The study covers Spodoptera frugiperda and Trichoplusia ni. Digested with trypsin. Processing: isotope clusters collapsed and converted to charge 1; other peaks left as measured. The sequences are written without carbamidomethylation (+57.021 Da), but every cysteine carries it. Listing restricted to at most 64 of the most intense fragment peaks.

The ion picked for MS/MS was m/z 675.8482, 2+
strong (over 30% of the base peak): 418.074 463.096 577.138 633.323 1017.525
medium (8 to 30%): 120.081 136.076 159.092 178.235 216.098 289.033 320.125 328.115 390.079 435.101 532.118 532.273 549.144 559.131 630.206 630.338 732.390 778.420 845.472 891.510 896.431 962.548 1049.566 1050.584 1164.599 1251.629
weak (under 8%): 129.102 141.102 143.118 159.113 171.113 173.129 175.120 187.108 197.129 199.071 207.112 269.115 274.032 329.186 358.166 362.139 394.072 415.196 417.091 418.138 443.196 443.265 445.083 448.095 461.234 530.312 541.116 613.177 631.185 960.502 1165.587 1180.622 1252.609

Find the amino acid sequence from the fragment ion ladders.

Precursor: m/z 675.8482; charge: 2+; neutral mass: 1349.682 Da.

The y series is read from the C-terminus and starts from water plus a proton (19.018):
y 461.234: +442.216 = an unassigned stretch
y 532.273: +71.039 = A
y 633.323: +101.050 = T
y 732.390: +99.067 = V
y 845.472: +113.082 = L/I
y 960.502: +115.030 = D
y 1017.525: +57.023 = G
y 1164.599: +147.074 = F
y 1251.629: +87.030 = S
Spacing between the final y ion and MH+: 99.06 = V

From these steps alone: VSFGDLVTA{442.216}. Each L may be isoleucine.

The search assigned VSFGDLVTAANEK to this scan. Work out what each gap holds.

Gap 442.216 -> ANEK (442.218)
Its calculated mass is 1349.683 Da, and the precursor gives 1349.682.

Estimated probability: 99%
Identified fragments: imm. F at 120.081 | y1-H2O at 129.102 | a2 at 159.113 | b2 at 187.108 | FGD internal at 320.125 | y4 at 461.234 | y5 at 532.273 | y6 at 633.323 | y7 at 732.390 | y8 at 845.472 | y9 at 960.502 | y10 at 1017.525 | y11 at 1164.599 | y12 at 1251.629